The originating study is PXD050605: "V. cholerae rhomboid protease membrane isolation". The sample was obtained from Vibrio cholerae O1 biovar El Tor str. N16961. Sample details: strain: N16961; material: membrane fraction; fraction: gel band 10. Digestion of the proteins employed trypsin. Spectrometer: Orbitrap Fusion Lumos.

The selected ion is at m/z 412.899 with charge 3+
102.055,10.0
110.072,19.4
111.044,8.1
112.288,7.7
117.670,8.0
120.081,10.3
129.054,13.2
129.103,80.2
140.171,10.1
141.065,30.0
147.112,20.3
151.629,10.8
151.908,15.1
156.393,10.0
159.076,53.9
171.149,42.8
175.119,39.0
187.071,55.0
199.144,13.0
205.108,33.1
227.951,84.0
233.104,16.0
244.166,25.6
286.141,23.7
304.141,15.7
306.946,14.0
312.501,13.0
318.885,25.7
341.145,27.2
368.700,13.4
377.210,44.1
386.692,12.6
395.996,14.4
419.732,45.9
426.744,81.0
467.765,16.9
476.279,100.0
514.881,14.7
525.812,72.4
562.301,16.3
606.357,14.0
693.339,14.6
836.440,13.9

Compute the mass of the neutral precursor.
Evaluating 3 × (m/z − 1.00728) gives 1235.675 Da.

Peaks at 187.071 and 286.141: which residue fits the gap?
Between the peaks lies a gap of 99.070, matching valine (V), for which the residue mass is 99.068.

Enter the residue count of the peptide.
A total of 11 residues.

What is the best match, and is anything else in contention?
GEVVVGHEVRR (prob. 99%)

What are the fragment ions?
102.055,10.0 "immonium E"
110.072,19.4 "immonium H"
111.044,8.1 "?"
112.288,7.7 "?"
117.670,8.0 "?"
120.081,10.3 "?"
129.054,13.2 "?"
129.103,80.2 "?"
140.171,10.1 "?"
141.065,30.0 "?"
147.112,20.3 "?"
151.629,10.8 "?"
151.908,15.1 "?"
156.393,10.0 "?"
159.076,53.9 "a(2)"
171.149,42.8 "int VV-CO"
175.119,39.0 "y(1)"
187.071,55.0 "b(2)"
199.144,13.0 "int VV"
205.108,33.1 "?"
227.951,84.0 "?"
233.104,16.0 "?"
244.166,25.6 "?"
286.141,23.7 "b(3)"
304.141,15.7 "?"
306.946,14.0 "?"
312.501,13.0 "?"
318.885,25.7 "?"
341.145,27.2 "?"
368.700,13.4 "y(6)-NH3²⁺"
377.210,44.1 "y(6)²⁺"
386.692,12.6 "?"
395.996,14.4 "?"
419.732,45.9 "?"
426.744,81.0 "y(7)²⁺"
467.765,16.9 "y(8)-NH3²⁺"
476.279,100.0 "y(8)²⁺"
514.881,14.7 "?"
525.812,72.4 "y(9)²⁺"
562.301,16.3 "?"
606.357,14.0 "?"
693.339,14.6 "?"
836.440,13.9 "?"

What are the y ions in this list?
y1, y6, y7, y8 and y9.

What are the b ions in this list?
b2 and b3.

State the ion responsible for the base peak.
The m/z 476.279 peak is y(8)²⁺, meaning the last 8 residues (VVGHEVRR), charge 2+.

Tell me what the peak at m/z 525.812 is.
m/z 525.812 is identified as y(9)²⁺, representing the last 9 residues (VVVGHEVRR), charge 2+.